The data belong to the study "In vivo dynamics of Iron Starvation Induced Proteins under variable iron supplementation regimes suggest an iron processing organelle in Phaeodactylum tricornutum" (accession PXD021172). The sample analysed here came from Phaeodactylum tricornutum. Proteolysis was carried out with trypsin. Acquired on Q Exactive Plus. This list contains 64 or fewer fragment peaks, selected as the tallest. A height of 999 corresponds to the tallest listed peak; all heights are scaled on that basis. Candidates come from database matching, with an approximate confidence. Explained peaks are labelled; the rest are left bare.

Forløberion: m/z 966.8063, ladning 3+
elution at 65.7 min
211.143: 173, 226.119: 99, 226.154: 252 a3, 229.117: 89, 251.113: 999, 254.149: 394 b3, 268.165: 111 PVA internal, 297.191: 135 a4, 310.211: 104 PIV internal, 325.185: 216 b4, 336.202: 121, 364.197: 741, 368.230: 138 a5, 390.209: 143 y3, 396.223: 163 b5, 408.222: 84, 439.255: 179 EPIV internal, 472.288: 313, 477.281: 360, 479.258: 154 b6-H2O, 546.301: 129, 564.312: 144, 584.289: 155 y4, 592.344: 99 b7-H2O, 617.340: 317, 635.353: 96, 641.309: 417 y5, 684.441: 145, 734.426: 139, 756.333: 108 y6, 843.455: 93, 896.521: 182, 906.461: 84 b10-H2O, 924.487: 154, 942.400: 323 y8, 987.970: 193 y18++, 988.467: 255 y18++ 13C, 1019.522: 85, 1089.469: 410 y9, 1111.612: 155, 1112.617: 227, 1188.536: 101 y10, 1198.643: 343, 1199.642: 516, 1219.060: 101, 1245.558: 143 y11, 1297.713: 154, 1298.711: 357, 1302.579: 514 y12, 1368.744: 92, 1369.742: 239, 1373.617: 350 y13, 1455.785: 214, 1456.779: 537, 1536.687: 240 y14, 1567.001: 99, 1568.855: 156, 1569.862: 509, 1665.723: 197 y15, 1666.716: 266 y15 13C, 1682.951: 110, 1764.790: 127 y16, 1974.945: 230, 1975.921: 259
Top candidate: GPVAATINAEPIVEYAGGVFGEDGH[Carbamidomethyl]SQR [high, 85%]
Mass error: +0.9 ppm
Intensity explained: 41%
Cleavages seen: 17 of 27
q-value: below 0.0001
Taxon: Phaeodactylum tricornutum
Measured neutral mass: 2897.397 Da
Residues whose order the peaks leave open: G1-V3, T6-E10, P11-I12, G21-E22, S26-R28